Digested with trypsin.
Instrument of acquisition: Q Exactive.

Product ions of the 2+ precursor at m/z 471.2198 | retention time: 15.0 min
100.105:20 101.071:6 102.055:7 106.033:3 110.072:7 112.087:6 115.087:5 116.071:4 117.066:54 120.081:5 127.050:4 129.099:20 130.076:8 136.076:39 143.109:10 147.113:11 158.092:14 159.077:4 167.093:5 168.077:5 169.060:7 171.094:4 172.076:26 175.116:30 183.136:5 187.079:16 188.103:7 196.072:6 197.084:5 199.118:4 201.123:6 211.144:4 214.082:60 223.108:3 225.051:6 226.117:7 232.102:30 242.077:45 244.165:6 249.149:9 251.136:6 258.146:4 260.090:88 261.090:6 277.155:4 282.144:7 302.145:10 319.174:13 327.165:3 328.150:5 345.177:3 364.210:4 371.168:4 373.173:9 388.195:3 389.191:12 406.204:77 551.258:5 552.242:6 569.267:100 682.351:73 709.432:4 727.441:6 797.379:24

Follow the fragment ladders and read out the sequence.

Precursor m/z = 471.2198, charge = 2+, neutral mass = 940.425 Da.

The y series is read from the C-terminus and starts from water plus a proton (19.018):
y1 175.116: +156.098 = R
y3 319.174: +144.058 = a gap that could be G + S
y4 406.204: +87.030 = S
y5 569.267: +163.063 = Y
y6 682.351: +113.084 = L/I
y7 797.379: +115.028 = D
Mass difference, last y ion to MH+: 144.05 = S with the terminal +57.02

Start at 1.007 (a proton) and follow the b series from the N-terminus:
b2 260.090: +259.083 = a gap that could be C(+57.02) + V, or M + Q
b3 373.173: +113.083 = L/I

Result: (+57.02)-SDLYS[gap 144.058]R, incomplete where a mass is shown. Each L may be isoleucine.

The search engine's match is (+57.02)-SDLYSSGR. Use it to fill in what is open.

Gap 144.058 -> SG (144.053)
Calculated mass 940.425 Da; observed 940.425 Da.

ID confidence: fairly confident
Peak annotations: R-NH3 immonium = 112.087 | a1 = 117.066 | Y immonium = 136.076 | y1-NH3 = 158.092 | y1 = 175.116 | b2-H2O = 242.077 | b2 = 260.090 | int LY = 277.155 | y3-NH3 = 302.145 | y3 = 319.174 | a3 = 345.177 | b3 = 373.173 | y4-H2O = 388.195 | y4 = 406.204 | y5-H2O = 551.258 | y5-NH3 = 552.242 | y5 = 569.267 | y6 = 682.351 | y7 = 797.379